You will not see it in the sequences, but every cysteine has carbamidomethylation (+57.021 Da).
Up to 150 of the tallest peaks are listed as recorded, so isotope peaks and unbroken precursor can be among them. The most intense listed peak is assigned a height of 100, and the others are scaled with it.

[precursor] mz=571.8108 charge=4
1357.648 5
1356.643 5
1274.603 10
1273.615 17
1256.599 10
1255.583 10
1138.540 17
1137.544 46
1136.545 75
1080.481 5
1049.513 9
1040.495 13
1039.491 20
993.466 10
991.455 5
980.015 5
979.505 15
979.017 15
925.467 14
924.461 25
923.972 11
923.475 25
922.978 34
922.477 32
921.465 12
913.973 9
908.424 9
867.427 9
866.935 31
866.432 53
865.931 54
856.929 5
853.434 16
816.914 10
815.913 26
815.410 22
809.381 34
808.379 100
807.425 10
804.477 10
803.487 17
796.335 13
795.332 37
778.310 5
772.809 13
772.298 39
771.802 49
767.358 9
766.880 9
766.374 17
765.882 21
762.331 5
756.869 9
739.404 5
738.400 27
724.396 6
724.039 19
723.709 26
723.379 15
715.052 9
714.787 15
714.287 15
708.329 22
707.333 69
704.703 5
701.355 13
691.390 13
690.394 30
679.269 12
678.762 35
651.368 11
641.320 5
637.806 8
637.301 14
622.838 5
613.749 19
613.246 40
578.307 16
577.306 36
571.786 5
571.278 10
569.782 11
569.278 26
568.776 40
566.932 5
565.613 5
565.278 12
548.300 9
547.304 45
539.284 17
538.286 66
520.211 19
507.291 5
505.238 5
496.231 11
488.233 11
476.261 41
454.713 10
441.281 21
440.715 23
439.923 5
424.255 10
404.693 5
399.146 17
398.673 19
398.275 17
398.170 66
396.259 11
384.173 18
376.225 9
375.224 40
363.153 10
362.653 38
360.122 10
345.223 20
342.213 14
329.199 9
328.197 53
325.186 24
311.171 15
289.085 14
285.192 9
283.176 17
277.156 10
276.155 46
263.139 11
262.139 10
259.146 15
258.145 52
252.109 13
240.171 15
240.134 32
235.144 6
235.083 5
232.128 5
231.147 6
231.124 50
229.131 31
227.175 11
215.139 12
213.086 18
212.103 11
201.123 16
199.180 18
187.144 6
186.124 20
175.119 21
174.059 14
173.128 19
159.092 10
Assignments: 276.155 y2 +EK | 375.224 y3 +V | 538.286 y4 +Y | 651.368 y5 +L | 738.400 y6 +S | 853.434 y7 +D | 924.461 y8 +A | 1039.491 y9 +D | 1136.545 y10 +P | 568.776 y10++ | 1273.615 y11 +H | 637.301 y11++ | 701.355 y12++ +K | 765.882 y13++ +E | 815.410 y14++ +V | 865.931 y15++ +T | 922.477 y16++ +I | 979.017 y17++ +I | 328.197 b3 +[Carbamyl]-VGK | 441.281 b4 +I | 258.145 y2-H2O | 1255.583 y11-H2O | 756.869 y13-H2O++ | 856.929 y15-H2O++ | 913.973 y16-NH3++ | 311.171 b3-NH3 | 424.255 b4-NH3 | 376.225 internal-LYV | 259.146 y2-H2O iso1 | 277.156 y2 iso1 | 329.199 b3 iso1 | 539.284 y4 iso1 | 569.278 y10++ iso1 | 569.782 y10++ iso2 | 637.806 y11++ iso1 | 739.404 y6 iso1 | 815.913 y14++ iso1 | 866.432 y15++ iso1 | 866.935 y15++ iso2 | 922.978 y16++ iso1 | 923.475 y16++ iso2 | 923.972 y16++ iso3 | 925.467 y8 iso1 | 1040.495 y9 iso1 | 1137.544 y10 iso1 | 1138.540 y10 iso2
Leading candidate: [Carbamyl]-VGKIITVEKHPDADSLYVEK (0.99)
Theoretical neutral mass: 2283.2111 Da | Precursor error: +1.3 ppm | Matched intensity: 38% | Organism: Homo sapiens | Precursor neutral mass: 2283.214 Da
Probable co-eluting peptide: NHMHFGAITCAMGIR/3 at m/z 572.60, with 175.119 y1 | 252.109 b2 | 345.223 y3 | 476.261 y4 | 520.211 b4 | 547.304 y5 | 707.333 y6 | 795.332 b7 | 808.379 y7 | 908.424 b8 | 921.465 y8

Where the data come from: Sample from Homo sapiens. Sample details: strain: LoVo. The peptides result from digestion with trypsin. Ions fragmented via HCD.